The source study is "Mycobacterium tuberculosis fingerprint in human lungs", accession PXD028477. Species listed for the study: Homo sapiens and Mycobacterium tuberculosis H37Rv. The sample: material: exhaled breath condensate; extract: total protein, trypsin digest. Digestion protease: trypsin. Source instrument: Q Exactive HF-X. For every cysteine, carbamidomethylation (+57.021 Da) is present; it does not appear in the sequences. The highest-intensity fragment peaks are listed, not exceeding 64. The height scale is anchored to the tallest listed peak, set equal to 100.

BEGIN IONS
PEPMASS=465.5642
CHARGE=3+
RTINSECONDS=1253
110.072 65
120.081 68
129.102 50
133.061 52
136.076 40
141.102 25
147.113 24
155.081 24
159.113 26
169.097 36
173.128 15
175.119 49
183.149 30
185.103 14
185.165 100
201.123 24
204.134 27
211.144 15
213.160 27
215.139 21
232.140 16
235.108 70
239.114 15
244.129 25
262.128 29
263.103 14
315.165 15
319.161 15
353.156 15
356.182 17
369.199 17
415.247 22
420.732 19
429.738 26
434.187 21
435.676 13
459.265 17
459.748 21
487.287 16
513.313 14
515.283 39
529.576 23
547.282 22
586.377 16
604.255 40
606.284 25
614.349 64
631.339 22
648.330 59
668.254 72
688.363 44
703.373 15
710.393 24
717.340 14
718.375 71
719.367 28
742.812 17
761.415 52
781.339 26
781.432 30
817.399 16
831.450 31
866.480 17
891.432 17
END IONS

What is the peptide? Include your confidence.
KDSIAVISM[Oxidation]DDGK [99%]

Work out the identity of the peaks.
mz,ion
668.254,y6
614.349,b6
129.102,y1-H2O
604.255,y6-CH4SO
515.283,b5
204.134,y2
781.339,y7
244.129,b2
147.113,y1
434.187,y4
487.287,a5
319.161,y3
717.340,y7-CH4SO

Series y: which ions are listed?
y1, y2, y3, y4, y6 and y7.

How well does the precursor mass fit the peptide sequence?
m/z (calc) = 465.5659; error = -3.7 ppm.

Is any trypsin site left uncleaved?
Count: 1. Location: after K1.